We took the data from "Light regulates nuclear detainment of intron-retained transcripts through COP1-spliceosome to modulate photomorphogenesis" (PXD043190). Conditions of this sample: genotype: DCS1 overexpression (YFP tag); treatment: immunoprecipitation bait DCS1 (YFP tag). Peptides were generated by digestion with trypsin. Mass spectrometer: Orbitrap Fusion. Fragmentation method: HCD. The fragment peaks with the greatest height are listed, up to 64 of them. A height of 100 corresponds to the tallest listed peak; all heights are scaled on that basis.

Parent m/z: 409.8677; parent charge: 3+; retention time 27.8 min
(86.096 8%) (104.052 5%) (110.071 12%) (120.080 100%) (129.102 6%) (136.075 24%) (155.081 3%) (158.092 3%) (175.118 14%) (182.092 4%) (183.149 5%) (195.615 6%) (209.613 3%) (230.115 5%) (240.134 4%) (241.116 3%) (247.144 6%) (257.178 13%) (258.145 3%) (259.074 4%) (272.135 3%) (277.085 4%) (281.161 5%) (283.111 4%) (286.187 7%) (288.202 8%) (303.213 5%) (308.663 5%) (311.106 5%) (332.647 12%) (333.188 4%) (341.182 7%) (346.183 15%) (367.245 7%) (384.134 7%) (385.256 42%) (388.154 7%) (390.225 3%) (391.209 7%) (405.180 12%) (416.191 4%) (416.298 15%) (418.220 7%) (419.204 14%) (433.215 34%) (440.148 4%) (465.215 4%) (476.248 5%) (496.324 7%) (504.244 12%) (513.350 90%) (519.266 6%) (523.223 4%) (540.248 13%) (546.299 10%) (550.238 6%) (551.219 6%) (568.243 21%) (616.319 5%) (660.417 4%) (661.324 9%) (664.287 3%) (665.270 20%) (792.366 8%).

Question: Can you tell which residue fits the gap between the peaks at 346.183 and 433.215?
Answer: Gap: 87.032 | Match: serine (S) | Residue mass: 87.032

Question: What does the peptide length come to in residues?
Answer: Number of residues: 11.

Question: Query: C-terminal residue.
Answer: Arginine, i.e. R.

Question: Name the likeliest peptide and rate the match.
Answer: QAVHMDISGNR
Chance of being right: 0.99

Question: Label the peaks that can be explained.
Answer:
86.10  immonium L/I
104.05  immonium M
110.07  immonium H
158.09  y1-NH3
175.12  y1
182.09  b2-H2O
209.61  b4-H2O^2+
240.13  internal ISG-H2O
258.15  internal ISG
272.14  y2-NH3
281.16  b3-H2O
332.65  b6-H2O^2+
346.18  y3
384.13  internal HMD
416.19  y4-NH3
418.22  b4-H2O
419.20  b4-NH3
433.22  y4
465.22  y8^2+
546.30  y5
550.24  b5-NH3
661.32  y6
664.29  b6-H2O
665.27  b6-NH3
792.37  y7

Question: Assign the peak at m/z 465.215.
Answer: m/z 465.215 is y8^2+: the last 8 residues (HMDISGNR), charge 2+.